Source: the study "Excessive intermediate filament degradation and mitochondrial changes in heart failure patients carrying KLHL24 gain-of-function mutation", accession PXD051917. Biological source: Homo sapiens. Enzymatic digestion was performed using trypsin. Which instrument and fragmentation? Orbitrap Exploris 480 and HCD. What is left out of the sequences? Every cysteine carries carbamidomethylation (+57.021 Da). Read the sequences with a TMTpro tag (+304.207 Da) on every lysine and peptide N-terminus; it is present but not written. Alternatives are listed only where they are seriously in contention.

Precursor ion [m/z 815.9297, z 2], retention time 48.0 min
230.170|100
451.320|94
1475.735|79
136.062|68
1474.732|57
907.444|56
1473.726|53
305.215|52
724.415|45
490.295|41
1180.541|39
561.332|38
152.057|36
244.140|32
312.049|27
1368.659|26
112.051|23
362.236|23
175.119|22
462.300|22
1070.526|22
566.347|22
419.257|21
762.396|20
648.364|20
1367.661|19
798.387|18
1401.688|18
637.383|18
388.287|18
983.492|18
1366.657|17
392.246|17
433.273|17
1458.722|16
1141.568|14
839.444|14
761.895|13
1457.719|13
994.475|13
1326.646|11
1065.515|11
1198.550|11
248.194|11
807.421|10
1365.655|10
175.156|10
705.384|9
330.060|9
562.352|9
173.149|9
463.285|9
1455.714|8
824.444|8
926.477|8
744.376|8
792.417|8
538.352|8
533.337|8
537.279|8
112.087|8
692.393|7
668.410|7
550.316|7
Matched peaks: y_1 +K = 451.320 | y_2 +D = 566.347 | y_3 +A = 637.383 | y_4 +S = 724.415 | y_5 +D = 839.444 | y_6 +S = 926.477 | y_7 +G = 983.492 | y_8 +S = 1070.526 | y_9 +A = 1141.568 | b_1 +G = 362.236 | b_2 +G = 419.257 | b_3 +A = 490.295 | b_4 +A = 561.332 | b_5 +S = 648.364 | b_6 +G = 705.384 | b_7 +S = 792.417 | b_8 +D = 907.444 | b_9 +S = 994.475 | b_10 +A = 1065.515 | b_11 +D = 1180.541 | a_3 = 462.300 | a_4 = 533.337 | prec-NH3²⁺ = 807.421 | whole tag = 305.215
Peptide: GGAASGSDSADK, near certain
PTMs: only the fixed ones; Calculated monoisotopic mass: 1629.8455 Da; Explained intensity: 42%; Bond coverage: 11 of 11; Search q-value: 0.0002; Protein's organism: Homo sapiens; Observed mass: 1629.845 Da; Order not shown by the fragments: none